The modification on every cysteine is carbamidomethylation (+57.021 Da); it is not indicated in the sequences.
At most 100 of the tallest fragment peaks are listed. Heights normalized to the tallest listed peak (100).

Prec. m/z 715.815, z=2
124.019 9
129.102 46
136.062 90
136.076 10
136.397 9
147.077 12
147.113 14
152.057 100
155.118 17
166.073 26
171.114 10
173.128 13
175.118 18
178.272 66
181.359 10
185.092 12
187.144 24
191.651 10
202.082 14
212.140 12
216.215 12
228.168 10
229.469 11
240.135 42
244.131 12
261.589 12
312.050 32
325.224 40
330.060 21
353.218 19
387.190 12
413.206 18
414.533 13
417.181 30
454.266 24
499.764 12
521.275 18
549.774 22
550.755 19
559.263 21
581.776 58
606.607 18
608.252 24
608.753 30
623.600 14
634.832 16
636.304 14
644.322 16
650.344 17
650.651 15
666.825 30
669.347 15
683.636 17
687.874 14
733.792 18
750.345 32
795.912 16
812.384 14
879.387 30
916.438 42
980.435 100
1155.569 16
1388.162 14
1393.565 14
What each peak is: y8 (980.435), y10-H3PO4^2 (581.776), y1-H2O (129.102), y8-CH4SO (916.438), b3-H3PO4 (240.135), y6 (750.345), y7 (879.387), prec-H3PO4^2 (666.825), b5-H3PO4 (454.266), b4-H3PO4 (353.218), y4 (521.275), y5 (636.304), y1 (147.113), b8-H3PO4 (812.384), b2 (171.114)
Ranking:
  LGS(+79.97)ITENDM(+15.99)NLK (confidence 0.99)
Mods: phosphorylation on S3 and oxidation on M9
Chemical formula: C55H96N15O25PS
Monoisotopic mass: 1429.6160 Da
Precursor neutral mass: 1429.615 Da
Stretches of unproven order: L1-G2, S3-I4, M9-L11

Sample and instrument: The study covers Saccharomyces cerevisiae and Homo sapiens. Recorded for this sample: extract: phosphopeptides (Fe(III)-IMAC enrichment). The mass spectrometer was Orbitrap Fusion Lumos.